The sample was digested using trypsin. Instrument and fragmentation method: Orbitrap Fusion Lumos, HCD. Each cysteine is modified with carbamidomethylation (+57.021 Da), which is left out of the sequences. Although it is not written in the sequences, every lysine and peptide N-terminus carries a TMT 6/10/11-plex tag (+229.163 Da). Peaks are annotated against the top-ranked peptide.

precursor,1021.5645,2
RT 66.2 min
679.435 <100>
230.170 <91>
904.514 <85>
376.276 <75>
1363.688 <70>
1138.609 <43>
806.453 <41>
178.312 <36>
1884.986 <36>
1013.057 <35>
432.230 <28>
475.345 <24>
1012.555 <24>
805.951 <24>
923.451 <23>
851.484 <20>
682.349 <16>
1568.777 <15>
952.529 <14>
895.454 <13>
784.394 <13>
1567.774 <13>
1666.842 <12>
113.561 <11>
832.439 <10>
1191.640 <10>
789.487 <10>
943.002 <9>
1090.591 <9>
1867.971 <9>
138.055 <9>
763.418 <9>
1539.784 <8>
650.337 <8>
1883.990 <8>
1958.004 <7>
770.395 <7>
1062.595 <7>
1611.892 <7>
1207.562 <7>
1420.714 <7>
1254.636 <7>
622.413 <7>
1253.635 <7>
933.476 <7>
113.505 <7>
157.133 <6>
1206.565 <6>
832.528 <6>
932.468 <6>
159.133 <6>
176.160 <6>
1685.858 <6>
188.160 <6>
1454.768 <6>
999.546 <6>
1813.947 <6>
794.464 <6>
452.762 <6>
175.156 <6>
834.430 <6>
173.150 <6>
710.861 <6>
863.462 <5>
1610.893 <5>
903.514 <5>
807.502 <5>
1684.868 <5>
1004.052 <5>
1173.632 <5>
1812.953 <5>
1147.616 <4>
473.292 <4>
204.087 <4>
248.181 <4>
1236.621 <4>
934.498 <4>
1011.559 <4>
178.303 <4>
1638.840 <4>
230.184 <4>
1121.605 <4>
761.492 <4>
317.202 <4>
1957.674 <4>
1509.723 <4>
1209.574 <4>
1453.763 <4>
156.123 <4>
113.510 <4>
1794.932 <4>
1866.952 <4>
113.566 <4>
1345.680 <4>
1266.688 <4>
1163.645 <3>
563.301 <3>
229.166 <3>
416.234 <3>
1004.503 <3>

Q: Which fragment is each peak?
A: whole tag at 230.170; b1 at 317.202; y1 at 376.276; b2 at 432.230; DK internal at 473.292; y2 at 475.345; y3 at 622.413; y4 at 679.435; b8++ at 682.349; b9++ at 710.861; a3 at 761.492; b10++ at 784.394; b3 at 789.487; y5 at 794.464; y10++ at 805.951; y10++ iso1 at 806.453; y6 at 851.484; y11++ at 863.462; b4 at 904.514; y7 at 952.529; parent-H2O++ at 1012.555; parent-NH3++ at 1013.057; a5 at 1062.595; b5 at 1090.591; y8 at 1138.609; a6 at 1163.645; b6-H2O at 1173.632; b6 at 1191.640; y9-NH3 at 1236.621; y9 at 1253.635; y9 iso1 at 1254.636; b8-H2O at 1345.680; b8 at 1363.688; b9 at 1420.714; a10 at 1539.784; b10 at 1567.774; b10 iso1 at 1568.777; y10 at 1610.893; y10 iso1 at 1611.892; b11 at 1666.842

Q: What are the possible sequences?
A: SDKDWTGDGFVK
Reliability: 99%